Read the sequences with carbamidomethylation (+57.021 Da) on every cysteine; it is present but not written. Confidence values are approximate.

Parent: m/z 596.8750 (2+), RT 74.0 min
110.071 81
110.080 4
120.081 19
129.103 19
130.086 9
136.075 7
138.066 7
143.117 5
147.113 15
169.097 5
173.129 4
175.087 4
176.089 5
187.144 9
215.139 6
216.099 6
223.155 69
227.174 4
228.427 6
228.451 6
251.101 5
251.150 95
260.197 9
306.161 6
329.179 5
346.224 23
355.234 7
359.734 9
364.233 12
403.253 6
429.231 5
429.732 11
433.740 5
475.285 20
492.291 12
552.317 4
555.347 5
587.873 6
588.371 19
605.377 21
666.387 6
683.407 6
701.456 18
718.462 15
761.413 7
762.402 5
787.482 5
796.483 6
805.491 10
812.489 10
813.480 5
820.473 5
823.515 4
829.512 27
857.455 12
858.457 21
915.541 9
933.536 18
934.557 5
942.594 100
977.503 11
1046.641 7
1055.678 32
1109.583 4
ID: HLLQLLSQIK [99%]
Mods: none | Formula: C55H97N15O14 | Theoretical neutral mass: 1191.7339 Da | Bonds covered: 9 of 9 | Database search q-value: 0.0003 | Source protein: Collagen alpha-5(VI) chain (Col6a5, A0A0G2JTX7) | Position in protein: 1850-1859 | Taxon: Rattus norvegicus | Observed mass: 1191.735 Da | Residues the ladder does not order: none
Ions assigned:
110.071 81 Imm-H
110.080 4 unassigned
120.081 19 unassigned
129.103 19 y1-H2O
130.086 9 y1-NH3
136.075 7 unassigned
138.066 7 unassigned
143.117 5 unassigned
147.113 15 y1
169.097 5 unassigned
173.129 4 unassigned
175.087 4 unassigned
176.089 5 unassigned
187.144 9 unassigned
215.139 6 unassigned
216.099 6 int. SQ
223.155 69 a2
227.174 4 int. LL
228.427 6 unassigned
228.451 6 unassigned
251.101 5 unassigned
251.150 95 b2
260.197 9 y2
306.161 6 unassigned
329.179 5 int. LSQ
346.224 23 b3-H2O
355.234 7 int. LLQ
359.734 9 b6²⁺
364.233 12 b3
403.253 6 b7²⁺
429.231 5 unassigned
429.732 11 unassigned
433.740 5 unassigned
475.285 20 y4
492.291 12 b4
552.317 4 unassigned
555.347 5 unassigned
587.873 6 precursor-H2O²⁺
588.371 19 y5
605.377 21 b5
666.387 6 unassigned
683.407 6 unassigned
701.456 18 y6
718.462 15 b6
761.413 7 unassigned
762.402 5 unassigned
787.482 5 b7-H2O
796.483 6 unassigned
805.491 10 b7
812.489 10 y7-NH3
813.480 5 unassigned
820.473 5 unassigned
823.515 4 unassigned
829.512 27 y7
857.455 12 unassigned
858.457 21 unassigned
915.541 9 b8-H2O
933.536 18 unassigned
934.557 5 unassigned
942.594 100 y8
977.503 11 unassigned
1046.641 7 b9
1055.678 32 y9
1109.583 4 unassigned

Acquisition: Material from Rattus norvegicus was analysed. Sample details: material: decellularized polycaprolactone fiber reinforced biotube. The proteins were cleaved with trypsin. Instrument: Orbitrap Fusion; fragmentation: HCD.